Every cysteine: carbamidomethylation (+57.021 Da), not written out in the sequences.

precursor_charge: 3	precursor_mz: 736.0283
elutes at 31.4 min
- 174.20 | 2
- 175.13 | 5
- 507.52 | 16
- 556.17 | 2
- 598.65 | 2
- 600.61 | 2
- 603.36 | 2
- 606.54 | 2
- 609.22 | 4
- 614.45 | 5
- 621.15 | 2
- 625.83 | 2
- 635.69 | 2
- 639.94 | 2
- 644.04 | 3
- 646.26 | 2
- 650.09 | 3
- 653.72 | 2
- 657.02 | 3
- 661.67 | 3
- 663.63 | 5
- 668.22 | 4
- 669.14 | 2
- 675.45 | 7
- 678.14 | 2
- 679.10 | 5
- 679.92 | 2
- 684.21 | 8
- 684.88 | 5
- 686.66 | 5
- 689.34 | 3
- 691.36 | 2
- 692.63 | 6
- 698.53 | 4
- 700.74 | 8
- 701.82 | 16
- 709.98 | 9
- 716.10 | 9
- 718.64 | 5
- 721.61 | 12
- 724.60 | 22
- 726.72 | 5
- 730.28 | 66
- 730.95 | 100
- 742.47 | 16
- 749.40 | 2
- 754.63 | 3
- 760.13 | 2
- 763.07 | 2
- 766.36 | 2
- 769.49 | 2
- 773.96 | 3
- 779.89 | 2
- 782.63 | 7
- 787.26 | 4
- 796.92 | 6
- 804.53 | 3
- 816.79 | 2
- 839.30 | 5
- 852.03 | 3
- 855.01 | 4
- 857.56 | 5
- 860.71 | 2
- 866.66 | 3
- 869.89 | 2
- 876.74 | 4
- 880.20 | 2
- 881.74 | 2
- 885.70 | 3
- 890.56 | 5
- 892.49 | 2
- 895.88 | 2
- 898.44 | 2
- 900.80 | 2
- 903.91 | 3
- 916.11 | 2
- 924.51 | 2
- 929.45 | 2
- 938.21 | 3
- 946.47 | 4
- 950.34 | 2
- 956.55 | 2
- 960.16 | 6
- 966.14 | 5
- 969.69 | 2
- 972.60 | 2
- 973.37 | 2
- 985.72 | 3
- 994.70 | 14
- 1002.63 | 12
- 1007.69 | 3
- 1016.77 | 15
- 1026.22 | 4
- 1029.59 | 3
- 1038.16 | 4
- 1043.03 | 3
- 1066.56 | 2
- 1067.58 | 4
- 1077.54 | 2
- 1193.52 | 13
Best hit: NSGGGNRGSYQDRDKPTQIR [0.99]
Precursor error: -0.2 ppm | Intensity explained: 34% | Source protein: T-complex protein 1 subunit delta (CCT4, A0A6J0TJ35) | Protein positions: 131-150 | Organism: Pogona vitticeps | Precursor neutral mass: 2205.063 Da
Assigned peaks: 175.13 y1; 507.52 y8++; 614.45 y5; 675.45 b13++; 701.82 y11-H2O++ or y11-NH3++; 724.60 y6-H2O or b14-NH3++; 730.28 parent-H2O+++; 742.47 y6; 782.63 y13++; 787.26 b9; 796.92 b15++; 857.56 y7; 1016.77 b19++; 1193.52 b12

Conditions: The sample under study is from Pogona vitticeps. Digestion: trypsin. Tandem mass spectra were obtained on Orbitrap Fusion Lumos. Low-resolution MS/MS; allow 0.5 m/z on fragment masses.